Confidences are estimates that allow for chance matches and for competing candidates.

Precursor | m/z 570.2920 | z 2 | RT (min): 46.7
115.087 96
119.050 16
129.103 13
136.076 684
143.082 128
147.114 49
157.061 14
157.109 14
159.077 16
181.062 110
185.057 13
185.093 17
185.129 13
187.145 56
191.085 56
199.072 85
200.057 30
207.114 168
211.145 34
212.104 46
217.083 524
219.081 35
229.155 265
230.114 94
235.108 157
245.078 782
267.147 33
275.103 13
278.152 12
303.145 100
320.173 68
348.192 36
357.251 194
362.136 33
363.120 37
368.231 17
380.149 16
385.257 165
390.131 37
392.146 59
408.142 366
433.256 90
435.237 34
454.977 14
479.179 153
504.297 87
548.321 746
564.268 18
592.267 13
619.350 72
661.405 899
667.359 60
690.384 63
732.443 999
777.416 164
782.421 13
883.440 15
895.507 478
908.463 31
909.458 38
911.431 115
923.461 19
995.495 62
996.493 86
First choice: DEYALYRPL
Conf.: near certain
Next best: none
Elemental formula: C53H78N12O16
Calculated monoisotopic mass: 1138.5659 Da
Mass error: +3.1 ppm
Explained intensity: 77%
Protein match: 1-phosphatidylinositol 3-phosphate 5-kinase (PIKFYVE, Q9Y2I7)
Protein positions: 431-439
Measured neutral mass: 1138.569 Da
Fragment assignments: {"732.44": "y6", "661.41": "y5", "245.08": "b2", "548.32": "y4", "136.08": "imm Y", "217.08": "a2", "895.51": "y7", "408.14": "b3", "229.16": "y2", "207.11": "internal YA-CO", "385.26": "y3", "235.11": "internal YA", "479.18": "b4", "911.43": "b7", "433.26": "internal LYR", "504.30": "internal ALYR", "320.17": "internal YR", "390.13": "b3-H2O", "348.19": "internal YAL", "211.15": "y2-H2O", "564.27": "a5", "368.23": "y3-NH3", "380.15": "a3", "883.44": "a7", "592.27": "b5", "185.13": "internal AL"}

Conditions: Taxon: Homo sapiens. MS/MS fragmentation: HCD.